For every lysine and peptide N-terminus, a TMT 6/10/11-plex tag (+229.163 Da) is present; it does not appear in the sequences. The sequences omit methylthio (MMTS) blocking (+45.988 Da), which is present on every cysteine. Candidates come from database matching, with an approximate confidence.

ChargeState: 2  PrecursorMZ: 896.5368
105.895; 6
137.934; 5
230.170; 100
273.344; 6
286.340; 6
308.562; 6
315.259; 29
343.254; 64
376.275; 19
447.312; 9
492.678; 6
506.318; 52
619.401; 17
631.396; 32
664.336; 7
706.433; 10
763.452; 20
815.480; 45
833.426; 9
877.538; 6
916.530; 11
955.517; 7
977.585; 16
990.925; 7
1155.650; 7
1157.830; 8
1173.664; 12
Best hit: IYISGLTPSPSAK (confidence 0.99)
Modified residues: only the fixed ones; Elemental formula: C77[13C]8H140N16[15N]2O23; Calculated monoisotopic mass: 1791.0548 Da; Mass error: +2.4 ppm; Bonds covered: 10 of 12; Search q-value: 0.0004; Protein's organism: Oryctolagus cuniculus; Measured neutral mass: 1791.059 Da; Stretches of unproven order: P8-S9, P10-S11
Fragment assignments: 230.17 is intact tag; 343.25 is b1; 506.32 is b2; 815.48 is y6; 631.40 is y4; 315.26 is a1; 763.45 is b5; 376.28 is y1; 619.40 is b3; 977.59 is b7; 1173.66 is y10; 916.53 is y7; 706.43 is b4; 447.31 is y2; 1155.65 is y10-H2O

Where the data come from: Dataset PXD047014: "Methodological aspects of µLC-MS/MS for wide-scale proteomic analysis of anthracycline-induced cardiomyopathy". Sample species: Oryctolagus cuniculus. LV myocardium lysed in SDC/urea, TCEP/MMTS, acetone precipitation, Lys-C/trypsin digestion, TMT 10-plex labelling and pooling, high-pH reversed-phase fractionation, microflow (HALO C18, 1 mm) or nanoflow LC on Q Exactive Plus, positive mode MS2. Sample conditions: strain: New Zealand White; material: left ventricular myocardium; tmt channels: daunorubicin-treated and saline control, 3 animals each. Proteins were digested with trypsin. Precursor fragmentation: HCD.